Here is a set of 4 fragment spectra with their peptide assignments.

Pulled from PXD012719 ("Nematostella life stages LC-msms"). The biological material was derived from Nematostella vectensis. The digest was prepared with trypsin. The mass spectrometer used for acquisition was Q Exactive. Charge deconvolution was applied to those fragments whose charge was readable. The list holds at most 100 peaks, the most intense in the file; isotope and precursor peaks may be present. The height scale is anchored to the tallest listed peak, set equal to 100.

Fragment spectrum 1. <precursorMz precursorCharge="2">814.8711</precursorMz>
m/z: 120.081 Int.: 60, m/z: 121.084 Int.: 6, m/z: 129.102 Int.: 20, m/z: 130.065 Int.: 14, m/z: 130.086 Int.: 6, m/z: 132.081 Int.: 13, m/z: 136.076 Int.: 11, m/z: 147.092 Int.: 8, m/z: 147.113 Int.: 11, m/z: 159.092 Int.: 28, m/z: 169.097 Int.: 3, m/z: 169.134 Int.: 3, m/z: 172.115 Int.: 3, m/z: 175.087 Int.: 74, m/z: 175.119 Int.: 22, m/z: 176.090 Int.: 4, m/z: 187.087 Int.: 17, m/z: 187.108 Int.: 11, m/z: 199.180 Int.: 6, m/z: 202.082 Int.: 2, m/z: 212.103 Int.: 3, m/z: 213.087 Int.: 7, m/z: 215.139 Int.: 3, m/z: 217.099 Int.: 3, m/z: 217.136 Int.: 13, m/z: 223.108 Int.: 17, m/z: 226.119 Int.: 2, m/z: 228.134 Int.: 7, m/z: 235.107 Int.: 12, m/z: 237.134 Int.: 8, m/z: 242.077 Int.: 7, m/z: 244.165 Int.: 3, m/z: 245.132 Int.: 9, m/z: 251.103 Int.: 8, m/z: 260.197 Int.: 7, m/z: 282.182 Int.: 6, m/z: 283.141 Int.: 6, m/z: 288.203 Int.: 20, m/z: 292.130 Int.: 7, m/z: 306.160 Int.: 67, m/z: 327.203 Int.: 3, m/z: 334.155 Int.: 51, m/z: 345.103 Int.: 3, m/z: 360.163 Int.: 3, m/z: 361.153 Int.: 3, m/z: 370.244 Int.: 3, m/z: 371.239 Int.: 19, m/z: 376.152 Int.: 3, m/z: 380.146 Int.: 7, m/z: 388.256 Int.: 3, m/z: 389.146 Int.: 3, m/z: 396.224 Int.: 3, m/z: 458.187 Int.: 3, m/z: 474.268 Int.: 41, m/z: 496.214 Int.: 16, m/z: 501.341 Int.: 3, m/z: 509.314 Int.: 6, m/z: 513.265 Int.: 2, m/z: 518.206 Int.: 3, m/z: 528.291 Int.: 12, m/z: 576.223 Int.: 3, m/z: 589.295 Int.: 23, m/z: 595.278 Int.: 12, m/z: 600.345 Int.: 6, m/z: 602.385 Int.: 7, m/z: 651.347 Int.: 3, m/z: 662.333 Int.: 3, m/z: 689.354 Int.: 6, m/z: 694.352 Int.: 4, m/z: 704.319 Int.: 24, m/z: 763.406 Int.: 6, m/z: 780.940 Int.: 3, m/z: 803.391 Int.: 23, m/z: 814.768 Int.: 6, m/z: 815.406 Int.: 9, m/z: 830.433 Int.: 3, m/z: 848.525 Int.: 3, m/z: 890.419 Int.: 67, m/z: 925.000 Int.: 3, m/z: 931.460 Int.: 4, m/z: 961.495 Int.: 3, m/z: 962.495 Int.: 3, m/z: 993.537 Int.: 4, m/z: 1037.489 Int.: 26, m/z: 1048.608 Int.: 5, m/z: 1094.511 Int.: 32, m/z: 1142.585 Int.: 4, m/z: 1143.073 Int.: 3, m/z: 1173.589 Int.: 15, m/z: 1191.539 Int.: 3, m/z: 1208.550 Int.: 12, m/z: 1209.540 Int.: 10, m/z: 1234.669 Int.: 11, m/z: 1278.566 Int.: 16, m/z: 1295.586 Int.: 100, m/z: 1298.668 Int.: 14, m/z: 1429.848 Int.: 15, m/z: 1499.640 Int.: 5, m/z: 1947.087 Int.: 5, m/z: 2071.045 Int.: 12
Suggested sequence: FWSNGFSVDDGELR, high, 99%
Molecular formula: C73H101N19O24
Annotation:
ion	m/z
immonium F	120.08
immonium F 13C	121.08
immonium W	159.09
internal SV-H2O	169.10
y1	175.12
internal SV	187.11
internal SN	202.08
internal FS-H2O	217.10
internal FS	235.11
y2	288.20
internal GFS	292.13
a2	306.16
b2	334.16
y4	474.27
b4-NH3	518.21
y5	589.30
y6	704.32
y7	803.39
y8	890.42
y9	1037.49
y10	1094.51
y11-NH3	1191.54
y11	1208.55
y12-NH3	1278.57
y12	1295.59

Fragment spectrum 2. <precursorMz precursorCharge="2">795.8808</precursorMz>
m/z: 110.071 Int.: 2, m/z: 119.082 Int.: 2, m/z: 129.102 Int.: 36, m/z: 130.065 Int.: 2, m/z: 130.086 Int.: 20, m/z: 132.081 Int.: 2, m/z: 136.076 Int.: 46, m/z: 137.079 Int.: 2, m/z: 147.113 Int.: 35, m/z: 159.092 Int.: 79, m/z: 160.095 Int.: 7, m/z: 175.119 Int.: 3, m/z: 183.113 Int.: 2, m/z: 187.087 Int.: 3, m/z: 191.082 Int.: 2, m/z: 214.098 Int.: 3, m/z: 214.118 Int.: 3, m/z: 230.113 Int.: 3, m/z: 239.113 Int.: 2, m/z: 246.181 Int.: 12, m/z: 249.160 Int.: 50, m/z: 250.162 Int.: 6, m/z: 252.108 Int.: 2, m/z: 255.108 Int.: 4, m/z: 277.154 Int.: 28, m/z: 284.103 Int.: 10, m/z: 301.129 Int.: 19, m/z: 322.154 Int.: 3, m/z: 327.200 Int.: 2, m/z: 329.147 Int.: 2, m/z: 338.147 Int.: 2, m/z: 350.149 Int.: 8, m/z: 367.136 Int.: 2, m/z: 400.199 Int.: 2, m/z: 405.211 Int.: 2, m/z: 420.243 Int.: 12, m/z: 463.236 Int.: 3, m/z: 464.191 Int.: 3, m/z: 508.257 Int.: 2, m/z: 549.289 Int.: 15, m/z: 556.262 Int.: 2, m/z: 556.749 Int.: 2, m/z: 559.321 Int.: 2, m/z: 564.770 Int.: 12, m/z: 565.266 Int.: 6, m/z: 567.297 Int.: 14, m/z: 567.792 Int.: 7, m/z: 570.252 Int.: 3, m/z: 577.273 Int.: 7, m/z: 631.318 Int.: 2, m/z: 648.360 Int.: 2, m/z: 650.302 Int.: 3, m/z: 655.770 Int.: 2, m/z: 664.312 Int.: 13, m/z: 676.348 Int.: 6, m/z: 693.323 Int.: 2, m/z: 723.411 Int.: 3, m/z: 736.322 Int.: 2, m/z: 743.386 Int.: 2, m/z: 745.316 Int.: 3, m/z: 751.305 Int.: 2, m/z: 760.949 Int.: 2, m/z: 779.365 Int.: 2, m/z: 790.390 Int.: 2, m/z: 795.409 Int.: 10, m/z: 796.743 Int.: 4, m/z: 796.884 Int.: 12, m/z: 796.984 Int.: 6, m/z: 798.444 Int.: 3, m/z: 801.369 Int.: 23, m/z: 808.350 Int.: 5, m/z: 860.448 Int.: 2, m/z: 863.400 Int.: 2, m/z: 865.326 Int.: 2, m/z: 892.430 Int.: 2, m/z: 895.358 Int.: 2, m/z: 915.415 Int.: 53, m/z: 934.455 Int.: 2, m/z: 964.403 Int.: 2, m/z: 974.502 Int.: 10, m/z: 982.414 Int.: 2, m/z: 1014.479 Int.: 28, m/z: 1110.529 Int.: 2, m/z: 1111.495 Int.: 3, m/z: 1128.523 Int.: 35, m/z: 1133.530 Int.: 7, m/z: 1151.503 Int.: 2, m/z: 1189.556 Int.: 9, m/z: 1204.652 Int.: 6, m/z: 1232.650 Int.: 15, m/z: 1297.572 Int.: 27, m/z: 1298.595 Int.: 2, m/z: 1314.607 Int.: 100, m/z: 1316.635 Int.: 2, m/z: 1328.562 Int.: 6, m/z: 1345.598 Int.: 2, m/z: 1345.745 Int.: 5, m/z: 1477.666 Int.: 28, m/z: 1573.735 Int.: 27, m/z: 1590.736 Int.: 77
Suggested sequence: LYWNVNHDESSVK, high, 99%
Molecular formula: C71H103N19O23
Annotation:
ion	m/z
immonium H	110.07
y1-H2O	129.10
y1-NH3	130.09
immonium Y	136.08
immonium Y 13C	137.08
y1	147.11
immonium W	159.09
immonium W 13C	160.10
internal NV	214.12
y2	246.18
a2	249.16
a2 13C	250.16
internal NH	252.11
b2	277.15
internal WN	301.13
internal YW-CO	322.15
internal YW	350.15
internal NHD	367.14
internal WNV	400.20
y4	420.24
b3	463.24
internal YWN	464.19
y5	549.29
y10-NH3^2	556.26
y10^2	564.77
b4	577.27
y6	664.31
b5	676.35
b6	790.39
y7	801.37
y8	915.42
y9	1014.48
y10-H2O	1110.53
y10-NH3	1111.50
y10	1128.52
y11-NH3	1297.57
y11	1314.61
b11-NH3	1328.56
b11	1345.60
y12	1477.67

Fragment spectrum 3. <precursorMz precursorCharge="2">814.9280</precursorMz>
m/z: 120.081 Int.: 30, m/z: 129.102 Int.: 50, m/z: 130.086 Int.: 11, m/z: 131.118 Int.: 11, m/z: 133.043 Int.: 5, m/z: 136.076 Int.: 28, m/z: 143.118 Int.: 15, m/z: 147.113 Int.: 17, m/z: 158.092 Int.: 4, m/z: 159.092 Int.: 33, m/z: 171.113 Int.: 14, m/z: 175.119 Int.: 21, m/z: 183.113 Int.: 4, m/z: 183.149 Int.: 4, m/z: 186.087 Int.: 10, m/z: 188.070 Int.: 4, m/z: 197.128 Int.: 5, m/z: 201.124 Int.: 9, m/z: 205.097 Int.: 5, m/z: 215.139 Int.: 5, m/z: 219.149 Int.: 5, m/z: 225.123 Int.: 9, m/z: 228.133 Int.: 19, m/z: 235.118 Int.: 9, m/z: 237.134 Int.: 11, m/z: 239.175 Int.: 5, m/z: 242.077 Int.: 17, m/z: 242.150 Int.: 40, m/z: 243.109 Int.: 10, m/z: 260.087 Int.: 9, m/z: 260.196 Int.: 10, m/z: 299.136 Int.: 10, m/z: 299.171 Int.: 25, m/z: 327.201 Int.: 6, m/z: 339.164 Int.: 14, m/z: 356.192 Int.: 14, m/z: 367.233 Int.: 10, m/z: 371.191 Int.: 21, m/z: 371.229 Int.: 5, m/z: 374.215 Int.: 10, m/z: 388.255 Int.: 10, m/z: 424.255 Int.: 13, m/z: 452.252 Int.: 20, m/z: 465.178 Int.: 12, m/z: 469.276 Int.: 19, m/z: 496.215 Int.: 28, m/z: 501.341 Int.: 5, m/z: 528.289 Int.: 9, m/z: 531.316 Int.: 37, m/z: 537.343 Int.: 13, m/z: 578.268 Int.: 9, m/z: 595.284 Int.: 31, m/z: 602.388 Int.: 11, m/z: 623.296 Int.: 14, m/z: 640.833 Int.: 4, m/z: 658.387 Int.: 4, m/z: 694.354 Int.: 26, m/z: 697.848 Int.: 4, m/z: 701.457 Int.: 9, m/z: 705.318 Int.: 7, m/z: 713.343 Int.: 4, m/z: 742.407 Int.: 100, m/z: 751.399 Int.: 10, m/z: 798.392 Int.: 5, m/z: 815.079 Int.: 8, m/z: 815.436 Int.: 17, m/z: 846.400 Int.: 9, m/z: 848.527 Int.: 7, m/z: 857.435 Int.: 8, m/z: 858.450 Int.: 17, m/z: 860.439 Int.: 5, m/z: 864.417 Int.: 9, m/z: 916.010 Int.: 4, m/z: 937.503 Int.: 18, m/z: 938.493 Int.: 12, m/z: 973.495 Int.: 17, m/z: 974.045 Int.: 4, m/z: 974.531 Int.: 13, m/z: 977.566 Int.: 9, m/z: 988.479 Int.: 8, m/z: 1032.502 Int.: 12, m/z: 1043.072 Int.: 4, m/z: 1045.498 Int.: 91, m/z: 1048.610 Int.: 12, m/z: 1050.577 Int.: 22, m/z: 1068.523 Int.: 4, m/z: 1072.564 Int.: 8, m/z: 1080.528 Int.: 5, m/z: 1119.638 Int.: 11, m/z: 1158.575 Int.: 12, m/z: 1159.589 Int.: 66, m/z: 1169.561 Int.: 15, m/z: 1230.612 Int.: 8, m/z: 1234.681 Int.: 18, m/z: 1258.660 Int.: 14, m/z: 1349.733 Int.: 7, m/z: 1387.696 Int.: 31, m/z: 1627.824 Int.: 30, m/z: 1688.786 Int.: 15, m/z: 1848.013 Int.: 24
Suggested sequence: LQEVSVDEILEAQR, high, 99%
Molecular formula: C69H117N19O26
Annotation:
ion	m/z
y1-NH3	158.09
y1	175.12
b2-NH3	225.12
b2	242.15
b3	371.19
y3	374.22
b4-H2O	452.25
y12^2	694.35
y8	973.50
y9	1072.56
y10	1159.59
y11	1258.66
y12	1387.70

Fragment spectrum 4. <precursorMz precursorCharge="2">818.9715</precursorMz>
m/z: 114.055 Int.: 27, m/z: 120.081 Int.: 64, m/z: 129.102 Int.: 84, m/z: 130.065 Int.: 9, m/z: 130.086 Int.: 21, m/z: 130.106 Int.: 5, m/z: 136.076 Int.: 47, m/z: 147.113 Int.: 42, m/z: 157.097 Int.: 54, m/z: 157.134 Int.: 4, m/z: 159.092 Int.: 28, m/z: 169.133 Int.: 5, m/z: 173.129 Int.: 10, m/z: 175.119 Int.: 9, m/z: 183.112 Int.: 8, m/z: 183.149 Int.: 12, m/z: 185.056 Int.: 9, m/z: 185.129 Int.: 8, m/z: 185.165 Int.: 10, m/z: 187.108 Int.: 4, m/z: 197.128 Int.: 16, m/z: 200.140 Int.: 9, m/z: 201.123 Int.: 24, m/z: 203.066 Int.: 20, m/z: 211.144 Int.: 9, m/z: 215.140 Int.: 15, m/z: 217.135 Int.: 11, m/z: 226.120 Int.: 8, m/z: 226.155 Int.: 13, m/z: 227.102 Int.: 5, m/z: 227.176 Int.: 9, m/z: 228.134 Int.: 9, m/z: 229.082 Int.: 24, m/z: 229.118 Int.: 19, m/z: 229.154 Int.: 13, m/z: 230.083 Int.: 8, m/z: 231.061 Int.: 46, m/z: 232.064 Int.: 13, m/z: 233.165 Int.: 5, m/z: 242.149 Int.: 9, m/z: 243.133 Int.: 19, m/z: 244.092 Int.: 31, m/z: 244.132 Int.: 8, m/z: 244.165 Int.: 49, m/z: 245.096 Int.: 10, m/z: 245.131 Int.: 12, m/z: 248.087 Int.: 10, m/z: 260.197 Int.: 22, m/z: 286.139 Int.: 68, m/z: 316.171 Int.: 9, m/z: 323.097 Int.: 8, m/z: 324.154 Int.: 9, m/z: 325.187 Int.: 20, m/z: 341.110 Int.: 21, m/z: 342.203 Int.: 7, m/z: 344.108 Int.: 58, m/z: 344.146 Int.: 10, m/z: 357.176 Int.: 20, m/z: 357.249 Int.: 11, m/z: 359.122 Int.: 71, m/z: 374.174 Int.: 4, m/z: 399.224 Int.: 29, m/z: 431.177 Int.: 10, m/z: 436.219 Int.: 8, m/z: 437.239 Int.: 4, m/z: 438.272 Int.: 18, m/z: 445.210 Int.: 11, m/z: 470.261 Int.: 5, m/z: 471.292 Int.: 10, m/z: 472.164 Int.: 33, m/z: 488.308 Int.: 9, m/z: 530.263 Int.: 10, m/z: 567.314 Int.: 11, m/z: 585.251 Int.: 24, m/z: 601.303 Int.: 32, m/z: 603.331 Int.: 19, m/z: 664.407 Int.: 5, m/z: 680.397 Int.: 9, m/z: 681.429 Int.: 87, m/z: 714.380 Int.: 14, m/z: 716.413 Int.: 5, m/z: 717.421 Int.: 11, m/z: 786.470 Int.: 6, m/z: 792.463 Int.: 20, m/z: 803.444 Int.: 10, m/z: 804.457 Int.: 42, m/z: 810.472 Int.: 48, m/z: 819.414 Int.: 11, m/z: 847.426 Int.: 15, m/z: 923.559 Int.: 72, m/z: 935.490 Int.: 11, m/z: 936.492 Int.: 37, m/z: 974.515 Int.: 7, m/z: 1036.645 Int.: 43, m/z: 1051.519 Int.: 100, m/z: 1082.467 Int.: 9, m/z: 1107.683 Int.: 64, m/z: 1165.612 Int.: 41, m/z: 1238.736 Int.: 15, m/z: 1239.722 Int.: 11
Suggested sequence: GVELMAILEPLNLPK, high, 99%
Molecular formula: C75H129N17O21S
Annotation:
ion	m/z
a2	129.10
y1-NH3	130.09
a2 13C	130.11
y1	147.11
b2	157.10
y2-H2O	226.16
y2	244.17
b3	286.14
internal LMA	316.17
internal PLN	325.19
internal VEL	342.20
y3	357.25
internal ELM	374.17
b4	399.22
internal PLNL	438.27
internal ELMA	445.21
y4	471.29
b5	530.26
b6	601.30
y6-NH3	664.41
y6	681.43
b7	714.38
y7-H2O	792.46
y7	810.47
y8	923.56
y9	1036.65
y10	1107.68